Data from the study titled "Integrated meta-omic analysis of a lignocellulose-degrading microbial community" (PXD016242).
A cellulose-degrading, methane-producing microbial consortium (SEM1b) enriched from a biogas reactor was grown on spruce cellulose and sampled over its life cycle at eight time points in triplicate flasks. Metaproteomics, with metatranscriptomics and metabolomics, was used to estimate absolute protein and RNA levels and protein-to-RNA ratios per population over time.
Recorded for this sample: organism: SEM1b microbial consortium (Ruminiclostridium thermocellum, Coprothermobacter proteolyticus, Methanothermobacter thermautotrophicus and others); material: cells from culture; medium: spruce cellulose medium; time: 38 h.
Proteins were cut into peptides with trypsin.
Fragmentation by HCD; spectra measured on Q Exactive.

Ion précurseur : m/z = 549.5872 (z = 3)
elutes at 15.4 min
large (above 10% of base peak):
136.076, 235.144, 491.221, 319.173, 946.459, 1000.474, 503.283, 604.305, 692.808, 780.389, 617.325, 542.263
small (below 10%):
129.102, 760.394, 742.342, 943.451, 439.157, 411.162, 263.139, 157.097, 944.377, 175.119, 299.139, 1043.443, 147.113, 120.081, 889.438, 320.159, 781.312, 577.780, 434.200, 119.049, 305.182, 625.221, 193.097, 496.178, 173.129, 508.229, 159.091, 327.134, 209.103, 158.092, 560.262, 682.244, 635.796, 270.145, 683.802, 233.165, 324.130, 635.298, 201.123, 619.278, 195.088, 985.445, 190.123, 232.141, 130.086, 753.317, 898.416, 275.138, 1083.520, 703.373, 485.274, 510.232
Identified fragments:
ion	m/z
int GV-CO	129.102
Y immonium	136.076
int GV	157.097
y1-NH3	158.092
y1	175.119
int HG	195.088
int AH	209.103
y2	232.141
a2	235.144
b2	263.139
y3	319.173
int DAH	324.130
y4	434.200
int DDAH	439.157
y5	491.221
y11(2+)	542.263
y12(2+)	577.780
y6	604.305
y13(2+)	635.298
y13(2+) 13C	635.796
y14-H2O(2+)	683.802
y14(2+)	692.808
y7	703.373
y15(2+)	742.342
y8	760.394
y9	889.438
b9	944.377
y10	946.459
b10	1043.443
y11	1083.520
Candidate peptides:
* YVDDAHGEGVLGDSGR, probability 0.99
Mods: none | Precursor error: +4.0 ppm | Share of listed intensity explained: 69% | Bonds covered: 15 of 15 | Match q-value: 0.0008 | Protein: 8-amino-7-oxononanoate synthase (COPRO5265_1289, B5Y9Z4) | Protein positions: 203-218 | Protein's organism: Coprothermobacter proteolyticus | Residues the ladder does not order: none